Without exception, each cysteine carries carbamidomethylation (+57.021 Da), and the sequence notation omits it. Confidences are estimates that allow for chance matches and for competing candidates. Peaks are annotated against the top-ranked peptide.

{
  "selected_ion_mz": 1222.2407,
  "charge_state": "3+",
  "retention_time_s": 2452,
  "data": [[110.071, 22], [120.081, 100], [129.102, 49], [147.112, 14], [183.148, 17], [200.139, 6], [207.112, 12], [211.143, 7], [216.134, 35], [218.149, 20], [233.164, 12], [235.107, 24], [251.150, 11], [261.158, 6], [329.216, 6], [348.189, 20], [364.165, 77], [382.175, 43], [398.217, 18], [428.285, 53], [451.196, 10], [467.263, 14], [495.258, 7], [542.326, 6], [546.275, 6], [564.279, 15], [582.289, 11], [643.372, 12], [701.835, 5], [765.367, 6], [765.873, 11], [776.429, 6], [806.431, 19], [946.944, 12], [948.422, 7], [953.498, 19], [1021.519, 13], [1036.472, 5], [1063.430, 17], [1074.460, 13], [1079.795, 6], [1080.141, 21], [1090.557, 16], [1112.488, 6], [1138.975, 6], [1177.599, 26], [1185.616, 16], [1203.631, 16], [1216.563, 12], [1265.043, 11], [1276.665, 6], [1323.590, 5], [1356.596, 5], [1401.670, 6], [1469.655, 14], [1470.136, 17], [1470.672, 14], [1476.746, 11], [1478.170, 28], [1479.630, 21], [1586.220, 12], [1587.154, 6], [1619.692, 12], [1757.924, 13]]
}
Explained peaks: [(147.112, "y1+"), (218.149, "y2+"), (428.285, "y4+"), (542.326, "y5+"), (643.372, "y6+"), (806.431, "y7+"), (953.498, "y8+"), (1090.557, "y9+"), (1177.599, "y10+"), (1276.665, "y11+"), (1476.746, "y13+"), (946.944, "y17++"), (1478.170, "y26++"), (235.107, "b2+"), (382.175, "b3+"), (495.258, "b4+"), (582.289, "b5+"), (1021.519, "b9+"), (1401.670, "b12+"), (765.367, "b13++"), (1356.596, "b24++"), (129.102, "y1-H2O+"), (200.139, "y2-H2O+"), (1469.655, "y26-NH3++"), (364.165, "b3-H2O+"), (564.279, "b5-H2O+"), (207.112, "a2+"), (467.263, "a4+"), (1216.563, "precursor-NH3+++"), (183.148, "internal-PI-CO"), (211.143, "internal-PI"), (216.134, "internal-SK"), (233.164, "internal-FL-CO"), (261.158, "internal-FL"), (329.216, "internal-LSK"), (348.189, "internal-SFL"), (110.071, "Imm-H"), (120.081, "Imm-F"), (765.873, "b13++ M+1")]
Call: FSFLSKPVDENHQQDGDEDSLVSHFYTNPIAK
Estimated confidence: 0.99
Mods: none
Monoisotopic mass: 3663.7118 Da
Share of listed intensity explained: 74%
Backbone bonds with an ion: 20 of 31

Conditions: Source species: Homo sapiens. Acquired with HCD fragmentation.